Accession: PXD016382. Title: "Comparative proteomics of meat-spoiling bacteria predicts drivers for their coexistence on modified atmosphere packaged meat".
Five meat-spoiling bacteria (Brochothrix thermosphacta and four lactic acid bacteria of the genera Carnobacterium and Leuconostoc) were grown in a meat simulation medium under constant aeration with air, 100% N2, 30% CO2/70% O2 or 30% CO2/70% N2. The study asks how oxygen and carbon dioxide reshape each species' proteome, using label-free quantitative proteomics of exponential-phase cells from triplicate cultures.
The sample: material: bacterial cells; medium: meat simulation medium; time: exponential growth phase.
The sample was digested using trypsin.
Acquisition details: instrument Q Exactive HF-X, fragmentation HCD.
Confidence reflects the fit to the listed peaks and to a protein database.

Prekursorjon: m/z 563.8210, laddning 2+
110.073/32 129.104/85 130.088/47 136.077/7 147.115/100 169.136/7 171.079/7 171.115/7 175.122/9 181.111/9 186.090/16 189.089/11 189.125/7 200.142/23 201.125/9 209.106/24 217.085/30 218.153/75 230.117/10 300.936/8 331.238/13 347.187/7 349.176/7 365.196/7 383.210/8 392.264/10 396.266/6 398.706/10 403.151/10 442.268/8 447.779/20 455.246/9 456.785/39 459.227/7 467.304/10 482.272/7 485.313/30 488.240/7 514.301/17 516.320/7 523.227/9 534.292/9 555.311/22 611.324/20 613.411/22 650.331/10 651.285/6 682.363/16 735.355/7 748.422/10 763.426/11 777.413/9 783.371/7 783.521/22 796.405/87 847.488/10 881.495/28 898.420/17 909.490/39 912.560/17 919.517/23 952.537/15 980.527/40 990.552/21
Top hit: (+26)-RAEVEANLAK
Probability: 75%
Also possible: other 25%
Observed mass: 1125.627 Da
Ion assignments:
110.073/32[unassigned] 129.104/85[y1-H2O] 130.088/47[y1-NH3] 136.077/7[unassigned] 147.115/100[y1] 169.136/7[unassigned] 171.079/7[unassigned] 171.115/7[unassigned] 175.122/9[unassigned] 181.111/9[unassigned] 186.090/16[int. AN] 189.089/11[unassigned] 189.125/7[unassigned] 200.142/23[y2-H2O] 201.125/9[y2-NH3] 209.106/24[unassigned] 217.085/30[unassigned] 218.153/75[y2] 230.117/10[unassigned] 300.936/8[unassigned] 331.238/13[y3] 347.187/7[unassigned] 349.176/7[unassigned] 365.196/7[b3-H2O] 383.210/8[b3] 392.264/10[unassigned] 396.266/6[unassigned] 398.706/10[b7 2+] 403.151/10[unassigned] 442.268/8[unassigned] 447.779/20[unassigned] 455.246/9[b8 2+] 456.785/39[unassigned] 459.227/7[unassigned] 467.304/10[unassigned] 482.272/7[unassigned] 485.313/30[unassigned] 488.240/7[unassigned] 514.301/17[unassigned] 516.320/7[y5] 523.227/9[unassigned] 534.292/9[unassigned] 555.311/22[precursor-NH3 2+] 611.324/20[b5] 613.411/22[unassigned] 650.331/10[unassigned] 651.285/6[unassigned] 682.363/16[b6] 735.355/7[unassigned] 748.422/10[unassigned] 763.426/11[unassigned] 777.413/9[unassigned] 783.371/7[unassigned] 783.521/22[unassigned] 796.405/87[b7] 847.488/10[unassigned] 881.495/28[a8] 898.420/17[unassigned] 909.490/39[b8] 912.560/17[unassigned] 919.517/23[unassigned] 952.537/15[a9] 980.527/40[b9] 990.552/21[unassigned]